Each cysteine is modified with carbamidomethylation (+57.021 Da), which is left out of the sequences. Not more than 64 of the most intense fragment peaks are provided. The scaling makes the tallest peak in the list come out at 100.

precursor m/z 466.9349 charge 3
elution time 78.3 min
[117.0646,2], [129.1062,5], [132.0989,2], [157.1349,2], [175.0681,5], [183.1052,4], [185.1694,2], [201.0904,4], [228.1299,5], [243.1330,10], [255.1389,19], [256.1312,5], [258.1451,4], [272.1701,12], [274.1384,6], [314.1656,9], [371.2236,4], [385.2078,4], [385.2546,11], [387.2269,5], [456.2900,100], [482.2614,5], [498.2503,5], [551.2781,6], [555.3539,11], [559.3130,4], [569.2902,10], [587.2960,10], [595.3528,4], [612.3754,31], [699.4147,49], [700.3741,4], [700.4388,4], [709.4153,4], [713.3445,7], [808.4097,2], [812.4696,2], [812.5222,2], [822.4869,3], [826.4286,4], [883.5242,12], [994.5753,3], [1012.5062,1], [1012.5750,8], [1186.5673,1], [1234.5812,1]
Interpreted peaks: [(272.1701, "y2 +PR"), (385.2546, "y3 +L"), (456.2900, "y4 +A"), (555.3539, "y5 +V"), (612.3754, "y6 +G"), (699.4147, "y7 +S"), (883.5242, "y9 +AL"), (1012.5750, "y10 +E"), (175.0681, "b2 +SS"), (274.1384, "b3 +V"), (387.2269, "b4 +L"), (587.2960, "b6 +EA"), (700.3741, "b7 +L"), (255.1389, "y2-NH3"), (595.3528, "y6-NH3"), (994.5753, "y10-H2O"), (256.1312, "b3-H2O"), (498.2503, "b5-H2O"), (569.2902, "b6-H2O"), (826.4286, "b9-H2O"), (243.1330, "int. LE"), (258.1451, "int. LSG")]
Match: SSVLEALSGVALPR
Match probability: 99%
Molecular formula: C61H107N17O20
Theoretical neutral mass: 1397.7878 Da
Error: -3.5 ppm
Explained intensity: 79%
Bond coverage: 11 of 13
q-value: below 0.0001
Neutral mass: 1397.783 Da
Order taken from the database: P13-R14

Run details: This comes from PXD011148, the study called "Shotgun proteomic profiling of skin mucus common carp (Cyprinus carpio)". This sample is of Cyprinus carpio origin. Sample conditions: material: skin mucus; treatment: Ichthyophthirius multifiliis exposure by cohabitation; time: 9 days post-exposure; group: exposed 9 days. Proteolysis was carried out with trypsin. Acquired on TripleTOF 5600.